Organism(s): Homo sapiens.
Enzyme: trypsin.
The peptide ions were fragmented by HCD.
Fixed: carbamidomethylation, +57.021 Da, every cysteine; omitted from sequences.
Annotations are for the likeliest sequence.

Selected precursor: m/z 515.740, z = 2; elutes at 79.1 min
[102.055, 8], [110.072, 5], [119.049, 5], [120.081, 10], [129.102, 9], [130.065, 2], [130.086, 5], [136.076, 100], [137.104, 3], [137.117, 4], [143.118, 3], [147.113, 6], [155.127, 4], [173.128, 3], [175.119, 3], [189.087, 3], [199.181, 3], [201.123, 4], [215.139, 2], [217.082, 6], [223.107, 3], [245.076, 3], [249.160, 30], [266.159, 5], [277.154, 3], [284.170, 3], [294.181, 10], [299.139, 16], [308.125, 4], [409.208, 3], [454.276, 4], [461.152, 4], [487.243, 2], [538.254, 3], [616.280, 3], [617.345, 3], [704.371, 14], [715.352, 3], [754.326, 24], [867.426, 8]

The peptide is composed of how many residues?
Residues: 8.

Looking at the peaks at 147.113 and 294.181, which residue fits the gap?
It works out to 147.068, which fits phenylalanine (F) (residue mass 147.068).

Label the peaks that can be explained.
147.113	y1
294.181	y2
409.208	y3
538.254	y4
754.326	y6
277.154	b2
129.102	y1-H2O
130.086	y1-NH3
249.160	a2
173.128	int(IS-CO)
189.087	int(SE-CO)
201.123	int(IS)
217.082	int(SE)
245.076	int(ED)
461.152	int(SEED)
102.055	immonium E
120.081	immonium F
136.076	immonium Y

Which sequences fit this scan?
YISEEDFK (confidence 99%)

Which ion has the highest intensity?
m/z: 136.076 | Ion: immonium Y | Description: the immonium ion of tyrosine

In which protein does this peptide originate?
Toll-like receptor 8 (TLR8, Q9NR97), residues 236 to 243.

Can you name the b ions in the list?
b2.

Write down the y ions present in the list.
y1, y2, y3, y4 and y6.